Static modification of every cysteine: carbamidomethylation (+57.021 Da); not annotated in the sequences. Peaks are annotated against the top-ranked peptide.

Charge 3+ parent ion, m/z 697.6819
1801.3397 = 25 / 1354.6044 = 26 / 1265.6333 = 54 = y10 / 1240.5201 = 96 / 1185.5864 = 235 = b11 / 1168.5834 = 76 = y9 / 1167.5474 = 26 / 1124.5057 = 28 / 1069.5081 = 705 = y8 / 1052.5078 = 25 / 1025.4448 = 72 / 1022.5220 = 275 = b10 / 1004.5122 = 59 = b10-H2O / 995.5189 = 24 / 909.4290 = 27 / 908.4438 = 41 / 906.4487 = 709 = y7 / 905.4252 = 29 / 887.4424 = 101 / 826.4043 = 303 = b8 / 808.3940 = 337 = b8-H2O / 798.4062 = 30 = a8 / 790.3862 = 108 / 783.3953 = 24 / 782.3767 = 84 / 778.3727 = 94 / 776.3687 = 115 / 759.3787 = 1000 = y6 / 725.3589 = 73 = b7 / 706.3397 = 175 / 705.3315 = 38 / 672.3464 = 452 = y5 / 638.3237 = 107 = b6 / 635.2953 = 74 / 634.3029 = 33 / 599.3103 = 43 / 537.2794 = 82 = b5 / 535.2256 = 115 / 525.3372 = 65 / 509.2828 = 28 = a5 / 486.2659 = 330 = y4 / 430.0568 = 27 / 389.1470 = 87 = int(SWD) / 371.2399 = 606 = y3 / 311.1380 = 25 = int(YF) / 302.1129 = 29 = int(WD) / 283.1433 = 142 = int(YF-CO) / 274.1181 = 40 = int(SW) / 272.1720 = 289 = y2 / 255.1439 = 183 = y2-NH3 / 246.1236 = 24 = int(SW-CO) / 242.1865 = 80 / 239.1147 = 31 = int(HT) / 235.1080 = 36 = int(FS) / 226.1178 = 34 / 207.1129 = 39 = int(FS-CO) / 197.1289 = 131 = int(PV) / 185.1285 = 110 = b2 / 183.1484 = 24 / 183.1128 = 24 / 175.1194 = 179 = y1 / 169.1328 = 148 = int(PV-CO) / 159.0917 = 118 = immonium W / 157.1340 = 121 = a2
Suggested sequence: LASQHTSTPVYFSWDVPR - confident
Modifications: none
Mass error: +0.8 ppm
Intensity explained: 81%
Bonds covered: 14 of 17
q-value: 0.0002
Observed mass: 2090.024 Da
Order taken from the database: L1-A2, S3-H5

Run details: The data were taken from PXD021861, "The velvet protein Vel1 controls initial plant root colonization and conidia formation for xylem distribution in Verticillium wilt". This one is from Verticillium dahliae JR2. Conditions of this sample: strain: JR2; material: mycelium; medium: potato dextrose medium; time: 72 h growth; extract: GFP-Trap affinity pull-down. Enzyme: trypsin. MS instrument: Q Exactive HF. The peak lists were processed by MaxQuant, which moves fragments of known charge to their 1+ m/z.